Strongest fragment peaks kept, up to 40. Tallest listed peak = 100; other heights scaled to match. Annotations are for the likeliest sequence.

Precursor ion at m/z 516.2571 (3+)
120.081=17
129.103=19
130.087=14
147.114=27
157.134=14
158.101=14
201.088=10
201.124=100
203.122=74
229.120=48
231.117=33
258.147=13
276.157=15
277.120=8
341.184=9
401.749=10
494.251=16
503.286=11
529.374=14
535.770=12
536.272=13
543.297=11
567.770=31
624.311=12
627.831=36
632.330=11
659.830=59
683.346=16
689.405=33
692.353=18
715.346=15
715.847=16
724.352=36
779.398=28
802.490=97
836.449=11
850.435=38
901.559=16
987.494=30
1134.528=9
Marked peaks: 147.114 (y1) | 276.157 (y2) | 503.286 (y4) | 632.330 (y5) | 779.398 (y6) | 850.435 (y7) | 987.494 (y8) | 494.251 (y8++) | 1134.528 (y9) | 567.770 (y9++) | 624.311 (y10++) | 659.830 (y11++) | 724.352 (y12++) | 229.120 (b2) | 129.103 (y1-H2O) | 130.087 (y1-NH3) | 258.147 (y2-H2O) | 535.770 (y9-CH4SO++) | 627.831 (y11-CH4SO++) | 692.353 (y12-CH4SO++) | 715.346 (y12-H2O++) | 201.124 (a2) | 201.088 (int. EA) | 277.120 (int. FE) | 120.081 (immonium F) | 536.272 (y9-CH4SO++ iso1) | 715.847 (y12-H2O++ iso1)
Candidate: VEAIM[Oxidation]HAFENLEK
P(correct): 0.99
Close rivals: none found
Molecular formula: C68H107N17O22S
Calculated monoisotopic mass: 1545.7497 Da
Bond coverage: 11 of 12
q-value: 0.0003
From protein: Histone-lysine N-methyltransferase SETD5 (SETD5, Q9C0A6)
Residues: 515-527
Precursor neutral mass: 1545.749 Da
Residues the ladder does not order: N10-L11

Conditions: The material is from Homo sapiens. Anti-FLAG immunoprecipitation of SETD5, SDS-PAGE band excision, in-gel tryptic digestion; nanoLC C18 on an Orbitrap Fusion Lumos with HCD and oxonium-ion-triggered EThcD, data-dependent acquisition. Conditions of this sample: strain: HEK293T; material: cells, anti-FLAG immunoprecipitate (SETD5 gel band); genotype: Flag-SETD5 and OGT overexpression; treatment: Thiamet-G (OGA inhibitor); extract: anti-FLAG immunoprecipitation, in-gel tryptic digest. Digestion enzyme: trypsin. Mass spectrometer: Orbitrap Fusion Lumos. Fragmentation method: HCD.